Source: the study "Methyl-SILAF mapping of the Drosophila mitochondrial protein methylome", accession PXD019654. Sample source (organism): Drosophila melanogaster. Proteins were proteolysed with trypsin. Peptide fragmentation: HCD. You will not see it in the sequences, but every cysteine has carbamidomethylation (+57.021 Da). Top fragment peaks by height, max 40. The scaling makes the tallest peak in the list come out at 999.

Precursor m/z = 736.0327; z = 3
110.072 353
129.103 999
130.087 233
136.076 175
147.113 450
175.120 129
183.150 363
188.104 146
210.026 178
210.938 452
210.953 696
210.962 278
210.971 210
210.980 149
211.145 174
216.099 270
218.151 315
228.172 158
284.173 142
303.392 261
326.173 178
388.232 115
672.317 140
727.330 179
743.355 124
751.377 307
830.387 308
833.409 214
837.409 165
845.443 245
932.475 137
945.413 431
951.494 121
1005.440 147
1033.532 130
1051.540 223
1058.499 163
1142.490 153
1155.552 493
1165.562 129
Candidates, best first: {"VKTYTDELTPLDSACEVHK": "99%"}
Modifications: only the fixed ones; Elemental formula: C95H152N24O34S; Theoretical neutral mass: 2205.0623 Da; Error: +6.3 ppm; Bond coverage: 10 of 18; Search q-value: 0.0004; Species: Drosophila melanogaster; Measured neutral mass: 2205.076 Da; Residues whose order the peaks leave open: V1-K2, T3-E7, L8-T9, C15-V17
Matched peaks: 147.113 = y1, 284.173 = y2, 672.317 = y5, 743.355 = y6, 830.387 = y7, 945.413 = y8, 1058.499 = y9, 1155.552 = y10, 228.172 = b2, 837.409 = b7, 1051.540 = b9, 129.103 = y1-H2O, 130.087 = y1-NH3, 211.145 = b2-NH3, 932.475 = b8-H2O, 1033.532 = b9-H2O, 326.173 = internal-PLD, 110.072 = H immonium, 136.076 = Y immonium